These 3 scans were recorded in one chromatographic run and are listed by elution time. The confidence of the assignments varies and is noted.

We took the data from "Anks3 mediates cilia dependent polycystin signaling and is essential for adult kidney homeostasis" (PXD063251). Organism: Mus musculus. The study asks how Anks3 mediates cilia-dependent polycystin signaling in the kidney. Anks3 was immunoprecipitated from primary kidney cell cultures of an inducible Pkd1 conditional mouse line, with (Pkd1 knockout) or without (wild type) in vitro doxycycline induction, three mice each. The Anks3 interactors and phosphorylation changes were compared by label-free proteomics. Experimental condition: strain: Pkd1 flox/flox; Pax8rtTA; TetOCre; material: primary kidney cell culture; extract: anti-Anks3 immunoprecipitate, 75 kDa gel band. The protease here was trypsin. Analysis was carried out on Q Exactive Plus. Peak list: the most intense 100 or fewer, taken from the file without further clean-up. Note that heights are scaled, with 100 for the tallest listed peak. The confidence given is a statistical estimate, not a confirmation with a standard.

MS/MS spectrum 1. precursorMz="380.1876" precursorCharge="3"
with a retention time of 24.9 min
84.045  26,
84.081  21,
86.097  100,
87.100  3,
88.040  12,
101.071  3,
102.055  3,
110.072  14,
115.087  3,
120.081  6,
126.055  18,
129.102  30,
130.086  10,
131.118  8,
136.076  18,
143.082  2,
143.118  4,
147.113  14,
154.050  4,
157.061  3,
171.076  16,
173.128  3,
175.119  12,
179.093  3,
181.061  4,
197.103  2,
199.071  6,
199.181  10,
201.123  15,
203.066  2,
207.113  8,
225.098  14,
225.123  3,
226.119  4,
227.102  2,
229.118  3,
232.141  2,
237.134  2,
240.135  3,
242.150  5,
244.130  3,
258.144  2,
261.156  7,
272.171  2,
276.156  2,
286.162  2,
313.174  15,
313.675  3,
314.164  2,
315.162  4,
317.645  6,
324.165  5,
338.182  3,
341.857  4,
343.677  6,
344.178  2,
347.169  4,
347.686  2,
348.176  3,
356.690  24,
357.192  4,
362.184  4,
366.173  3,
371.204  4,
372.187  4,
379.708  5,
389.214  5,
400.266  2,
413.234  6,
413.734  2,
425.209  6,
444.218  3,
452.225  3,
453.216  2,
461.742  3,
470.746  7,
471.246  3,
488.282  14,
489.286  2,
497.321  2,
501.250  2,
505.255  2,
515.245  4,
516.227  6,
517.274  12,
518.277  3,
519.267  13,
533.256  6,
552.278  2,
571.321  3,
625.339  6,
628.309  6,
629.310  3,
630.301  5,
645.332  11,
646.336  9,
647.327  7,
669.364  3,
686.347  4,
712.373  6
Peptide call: ES[Dehydrated]DLSHVQNK, medium; E[Dehydrated]SDLSHVQNK, very low; ESD[Dehydrated]LSHVQNK, very low
The peaks do not settle the modification site.
Annotation (best match):
84.045: imm(E-H2O)
84.081: imm(K-NH3)
86.097: imm(L/I)
87.100: imm(L/I) isotope
88.040: imm(D)
101.071: imm(Q)
102.055: a1
110.072: imm(H)
129.102: y1-H2O
130.086: y1-NH3
147.113: y1
171.076: a2
181.061: b2-H2O
199.071: b2
244.130: y2-NH3
261.156: y2
313.174: y5^2
313.675: y5^2 isotope
314.164: y8^3
324.165: internal SHV
338.182: internal LSH
347.686: y6-H2O^2
356.690: y6^2
357.192: y6^2 isotope
371.204: y3-H2O
372.187: y3-NH3
389.214: y3
413.234: y7^2
413.734: y7^2 isotope
452.225: internal SHVQ
461.742: y8-H2O^2
470.746: y8^2
471.246: y8^2 isotope
488.282: y4
489.286: y4 isotope
505.255: y9^2
625.339: y5
712.373: y6

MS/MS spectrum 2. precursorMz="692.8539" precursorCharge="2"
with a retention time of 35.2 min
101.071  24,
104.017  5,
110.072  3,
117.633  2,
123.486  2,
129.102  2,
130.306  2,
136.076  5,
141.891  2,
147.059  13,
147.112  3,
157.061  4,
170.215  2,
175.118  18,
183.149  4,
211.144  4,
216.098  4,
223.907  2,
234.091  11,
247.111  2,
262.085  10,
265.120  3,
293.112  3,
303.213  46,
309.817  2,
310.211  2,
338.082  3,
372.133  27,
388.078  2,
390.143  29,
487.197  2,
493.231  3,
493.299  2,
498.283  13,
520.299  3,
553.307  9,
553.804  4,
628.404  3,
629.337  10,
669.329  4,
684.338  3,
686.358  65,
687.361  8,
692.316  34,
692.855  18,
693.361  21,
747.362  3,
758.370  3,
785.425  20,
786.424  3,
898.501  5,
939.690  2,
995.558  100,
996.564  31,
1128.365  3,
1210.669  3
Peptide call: C[Propionamide]SQPLVGPNDKR, medium
Annotation:
101.071: imm(Q)
147.059: a1
175.118: y1
183.149: internal PL-CO
211.144: internal PL
216.098: internal SQ
234.091: a2
262.085: b2
303.213: y2
310.211: internal PLV
372.133: b3-H2O
390.143: b3
487.197: b4
498.283: y9^2
553.307: y10-H2O^2
553.804: y10-H2O^2 isotope
629.337: y5
669.329: y6-NH3
684.338: precursor-NH3^2
686.358: y6
687.361: y6 isotope
692.855: precursor^2
693.361: precursor^2 isotope
785.425: y7
786.424: y7 isotope
898.501: y8
995.558: y9
996.564: y9 isotope

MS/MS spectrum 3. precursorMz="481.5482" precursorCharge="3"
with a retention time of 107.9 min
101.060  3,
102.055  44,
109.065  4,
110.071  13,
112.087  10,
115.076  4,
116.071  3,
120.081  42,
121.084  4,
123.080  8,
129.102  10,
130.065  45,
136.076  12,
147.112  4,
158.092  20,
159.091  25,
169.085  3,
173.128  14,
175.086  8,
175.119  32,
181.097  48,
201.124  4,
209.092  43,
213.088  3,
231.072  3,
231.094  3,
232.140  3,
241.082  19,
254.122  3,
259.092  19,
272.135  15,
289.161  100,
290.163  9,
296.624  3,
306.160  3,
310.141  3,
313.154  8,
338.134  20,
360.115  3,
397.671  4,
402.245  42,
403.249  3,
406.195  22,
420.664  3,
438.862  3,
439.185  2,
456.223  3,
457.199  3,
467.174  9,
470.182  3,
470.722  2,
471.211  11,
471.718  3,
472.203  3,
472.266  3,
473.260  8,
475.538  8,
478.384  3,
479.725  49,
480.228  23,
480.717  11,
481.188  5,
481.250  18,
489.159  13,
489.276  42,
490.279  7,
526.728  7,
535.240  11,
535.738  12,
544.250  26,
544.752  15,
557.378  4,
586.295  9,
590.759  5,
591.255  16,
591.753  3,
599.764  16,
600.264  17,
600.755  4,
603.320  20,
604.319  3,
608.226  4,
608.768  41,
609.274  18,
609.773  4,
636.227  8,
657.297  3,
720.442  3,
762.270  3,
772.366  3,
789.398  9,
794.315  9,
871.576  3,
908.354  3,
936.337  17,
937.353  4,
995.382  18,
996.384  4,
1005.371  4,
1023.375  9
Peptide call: EPEEFWNSLGGR with a sodium ion in place of a proton (+21.982 Da); the site is not settled, fairly high
Annotation:
102.055: a1
112.087: imm(R-NH3)
120.081: imm(F)
121.084: imm(F) isotope
158.092: y1-NH3
159.091: imm(W)
173.128: internal SL-CO
175.119: y1
201.124: internal SL
209.092: b2-H2O
232.140: y2
272.135: y3-NH3
289.161: y3
290.163: y3 isotope
338.134: b3-H2O
402.245: y4
403.249: y4 isotope
489.159: b4-H2O
489.276: y5
490.279: y5 isotope
535.240: y9-H2O^2
535.738: y9-NH3^2
544.250: y9^2
544.752: y9^2 isotope
586.295: y6-NH3
599.764: y10-H2O^2
600.264: y10-H2O^2 isotope
603.320: y6
604.319: y6 isotope
608.768: y10^2
609.274: y10^2 isotope
609.773: y10^2 2nd isotope
636.227: b5-H2O
657.297: y11^2
772.366: y7-NH3
789.398: y7
1023.375: b8-H2O